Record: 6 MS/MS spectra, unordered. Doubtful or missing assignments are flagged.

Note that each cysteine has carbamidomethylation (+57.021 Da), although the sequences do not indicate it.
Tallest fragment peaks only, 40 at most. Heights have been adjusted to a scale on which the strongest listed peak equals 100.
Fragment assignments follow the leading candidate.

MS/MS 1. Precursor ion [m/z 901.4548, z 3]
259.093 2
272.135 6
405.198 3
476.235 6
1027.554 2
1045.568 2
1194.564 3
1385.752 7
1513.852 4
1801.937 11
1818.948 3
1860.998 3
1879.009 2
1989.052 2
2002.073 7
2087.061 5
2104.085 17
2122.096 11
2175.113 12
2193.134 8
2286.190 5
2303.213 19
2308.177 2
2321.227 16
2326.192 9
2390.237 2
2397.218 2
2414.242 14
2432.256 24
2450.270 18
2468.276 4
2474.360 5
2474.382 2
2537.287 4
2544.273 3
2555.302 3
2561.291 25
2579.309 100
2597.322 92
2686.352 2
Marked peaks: nothing assigned
Proposed sequence: none found

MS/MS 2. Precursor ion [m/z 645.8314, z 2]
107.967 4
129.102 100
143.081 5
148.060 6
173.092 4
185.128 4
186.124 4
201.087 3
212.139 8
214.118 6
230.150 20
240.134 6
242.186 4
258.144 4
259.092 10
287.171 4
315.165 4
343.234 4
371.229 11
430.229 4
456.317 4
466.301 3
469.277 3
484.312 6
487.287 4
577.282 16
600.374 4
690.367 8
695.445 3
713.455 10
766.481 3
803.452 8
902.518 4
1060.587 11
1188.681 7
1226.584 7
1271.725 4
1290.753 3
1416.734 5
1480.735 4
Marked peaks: nothing assigned
Proposed sequence: no confident match

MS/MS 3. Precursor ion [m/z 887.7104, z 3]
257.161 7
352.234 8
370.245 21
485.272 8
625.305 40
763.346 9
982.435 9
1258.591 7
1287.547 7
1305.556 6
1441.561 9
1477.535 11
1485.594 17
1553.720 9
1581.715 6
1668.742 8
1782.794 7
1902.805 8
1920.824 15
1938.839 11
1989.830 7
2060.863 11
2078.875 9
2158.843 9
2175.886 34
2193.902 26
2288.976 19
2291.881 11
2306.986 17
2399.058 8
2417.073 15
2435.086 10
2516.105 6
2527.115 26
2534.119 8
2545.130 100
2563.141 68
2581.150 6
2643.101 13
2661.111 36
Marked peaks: 625.305 [y5], 2291.881 [y20], 257.161 [b3 +GAK], 370.245 [b4 +I], 485.272 [b5 +D], 1258.591 [b12], 1581.715 [b15 +EGH], 1668.742 [b16 +S], 1782.794 [b17 +N], 982.435 [y9-H3PO4], 1305.556 [y12-H3PO4], 2078.875 [y19-H3PO4], 2158.843 [y19-H2O], 2193.902 [y20-H3PO4], 2306.986 [y21-H3PO4], 2435.086 [y22-H3PO4], 352.234 [b4-H2O], 1938.839 [b19-H3PO4], 1553.720 [a15], 2661.111 [precursor]
Proposed sequence: GAKIDASKNEEDEGHSNSS[+79.9663]PRHSE
How sure: very likely
Precursor error: -0.2 ppm

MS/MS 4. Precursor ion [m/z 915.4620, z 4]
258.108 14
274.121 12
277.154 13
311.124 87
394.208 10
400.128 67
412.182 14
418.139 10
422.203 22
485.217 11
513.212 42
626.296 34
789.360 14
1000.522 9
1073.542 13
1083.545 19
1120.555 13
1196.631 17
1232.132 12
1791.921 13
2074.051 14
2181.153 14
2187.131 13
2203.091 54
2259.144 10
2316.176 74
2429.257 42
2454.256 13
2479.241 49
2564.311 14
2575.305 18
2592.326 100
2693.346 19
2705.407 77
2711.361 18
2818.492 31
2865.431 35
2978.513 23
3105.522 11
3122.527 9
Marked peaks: 311.124 [y2 +YE], 258.108 [b2 +EQ], 418.139 [b3 +C], 2711.361 [b24], 3122.527 [b28], 400.128 [b3-H2O], 513.212 [b4-H2O], 626.296 [b5-H2O], 789.360 [b6-H2O], 2564.311 [b23-H2O], 2693.346 [b24-H2O], 3105.522 [b28-NH3], 412.182 [int. EPNA]
Proposed sequence: EQCILYLGPRYGFGEAGKPKFGIEPNAELIYE
How sure: toss-up

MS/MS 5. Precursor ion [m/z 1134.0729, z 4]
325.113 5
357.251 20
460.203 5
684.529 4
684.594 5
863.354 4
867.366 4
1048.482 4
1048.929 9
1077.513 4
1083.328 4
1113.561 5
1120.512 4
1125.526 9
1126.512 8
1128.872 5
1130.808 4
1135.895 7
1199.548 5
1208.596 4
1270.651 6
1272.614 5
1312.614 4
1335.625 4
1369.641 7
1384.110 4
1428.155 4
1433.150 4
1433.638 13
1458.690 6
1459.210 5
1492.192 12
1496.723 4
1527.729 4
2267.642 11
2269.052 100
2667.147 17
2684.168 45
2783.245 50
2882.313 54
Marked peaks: nothing assigned
Proposed sequence: unassigned

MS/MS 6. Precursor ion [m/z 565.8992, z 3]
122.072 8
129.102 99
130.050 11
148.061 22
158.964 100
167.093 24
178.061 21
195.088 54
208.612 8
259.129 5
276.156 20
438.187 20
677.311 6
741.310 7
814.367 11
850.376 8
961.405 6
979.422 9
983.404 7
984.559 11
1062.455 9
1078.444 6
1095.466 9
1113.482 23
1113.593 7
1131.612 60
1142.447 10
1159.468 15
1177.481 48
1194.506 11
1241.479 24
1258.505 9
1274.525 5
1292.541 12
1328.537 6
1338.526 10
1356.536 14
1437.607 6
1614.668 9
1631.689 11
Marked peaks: nothing assigned
Proposed sequence: no reliable match

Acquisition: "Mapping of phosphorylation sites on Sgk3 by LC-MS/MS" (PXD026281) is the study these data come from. Taxonomy: Homo sapiens. The study maps phosphorylation sites on recombinant human Sgk3 kinase purified from two expression hosts, insect Sf9 cells and human HEK 293T cells, to check stimulation loop, turn motif and hydrophobic motif phosphorylation. Each purified protein was digested with GluC and analysed by LC-MS/MS. Conditions of this sample: strain: HEK 293T cells (expression host); material: purified recombinant Sgk3 protein; extract: GluC digest. Proteolytic enzyme: Glu-C. The mass spectrometer used for acquisition was Q Exactive. The software merged each recognised isotope cluster into one peak at charge 1.